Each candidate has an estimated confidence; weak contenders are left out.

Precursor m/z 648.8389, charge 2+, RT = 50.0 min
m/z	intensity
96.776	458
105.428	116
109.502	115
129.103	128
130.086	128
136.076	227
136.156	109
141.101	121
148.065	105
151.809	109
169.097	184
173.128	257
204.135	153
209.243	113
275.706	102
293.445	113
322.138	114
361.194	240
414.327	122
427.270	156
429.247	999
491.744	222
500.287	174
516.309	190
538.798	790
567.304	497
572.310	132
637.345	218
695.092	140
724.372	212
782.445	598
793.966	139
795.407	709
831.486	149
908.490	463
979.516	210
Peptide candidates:
  YGPALASHAPQGK, 99%
Modifications: none; Elemental formula: C58H89N17O17; Monoisotopic mass: 1295.6622 Da; Explained intensity: 58%; Cleavages seen: 10 of 12; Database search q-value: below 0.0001; Protein match: Phosphoribosylformylglycinamidine synthase (purL, Q8XA46); Protein positions: 61-73; Protein's organism: Escherichia coli; Neutral mass: 1295.663 Da; Residues the ladder does not order: P10-Q11, G12-K13
Matched peaks: 429.25 -> y4 | 538.80 -> y11(2+) | 795.41 -> y8 | 567.30 -> y12(2+) | 908.49 -> y9 | 136.08 -> immonium Y | 637.35 -> y6 | 724.37 -> y7 | 979.52 -> y10 | 169.10 -> internal PA | 500.29 -> y5 | 204.14 -> y2 | 130.09 -> y1-NH3 | 129.10 -> y1-H2O | 141.10 -> internal PA-CO

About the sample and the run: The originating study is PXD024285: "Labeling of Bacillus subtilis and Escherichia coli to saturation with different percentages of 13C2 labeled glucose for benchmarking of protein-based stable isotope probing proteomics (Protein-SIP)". Species in the dataset: Escherichia coli and Bacillus subtilis subsp. subtilis 6051-HGW. The sample: strain: K12; material: cells; medium: M9 minimal medium with glucose; treatment: glucose-2-13C labeling; dose: 0% 13C2 glucose (natural abundance). Peptides were generated by digestion with trypsin. Mass spectrometer: Q Exactive Plus. Fragmentation method: HCD.